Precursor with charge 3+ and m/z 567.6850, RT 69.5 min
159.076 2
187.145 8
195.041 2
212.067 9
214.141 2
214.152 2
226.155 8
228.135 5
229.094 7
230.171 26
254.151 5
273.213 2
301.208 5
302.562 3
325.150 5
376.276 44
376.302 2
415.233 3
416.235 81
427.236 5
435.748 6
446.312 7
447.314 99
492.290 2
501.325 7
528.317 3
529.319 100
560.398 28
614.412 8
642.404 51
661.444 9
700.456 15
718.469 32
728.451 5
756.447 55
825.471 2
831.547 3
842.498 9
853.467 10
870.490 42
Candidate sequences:
- [TMT6plex]-ADLINNLGTIAK[TMT6plex] | 0.99
Modified residues: a TMT 6/10/11-plex tag on the N-terminus and a TMT 6/10/11-plex tag on K12; Formula: C70[13C]8H135N17[15N]2O22; Theoretical neutral mass: 1700.0238 Da; Explained intensity: 90%; Cleavages seen: 11 of 11; Order not fixed by the main ion series: none
Ion assignments: y1 at 376.276, y2 at 447.314, y3 at 560.398, y4 at 661.444, y5 at 718.469, y6 at 831.547, b1 at 301.208, b2 at 416.235, b3 at 529.319, b4 at 642.404, b5 at 756.447, b6 at 870.490, y5-H2O at 700.456, b6-NH3 at 853.467, a1 at 273.213, a3 at 501.325, a4 at 614.412, a5 at 728.451, a6 at 842.498, internal GT at 159.076, internal IN at 228.135, internal NN at 229.094, whole tag at 230.171

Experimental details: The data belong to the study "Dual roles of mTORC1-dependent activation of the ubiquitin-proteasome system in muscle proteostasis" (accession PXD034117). Source organism: Mus musculus. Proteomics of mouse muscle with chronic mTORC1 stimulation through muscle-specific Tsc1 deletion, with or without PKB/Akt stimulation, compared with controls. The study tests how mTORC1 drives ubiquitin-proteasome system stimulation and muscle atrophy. Experimental condition: material: skeletal muscle. Proteins were proteolysed with trypsin. Measurements were performed with Q Exactive HF as the instrument.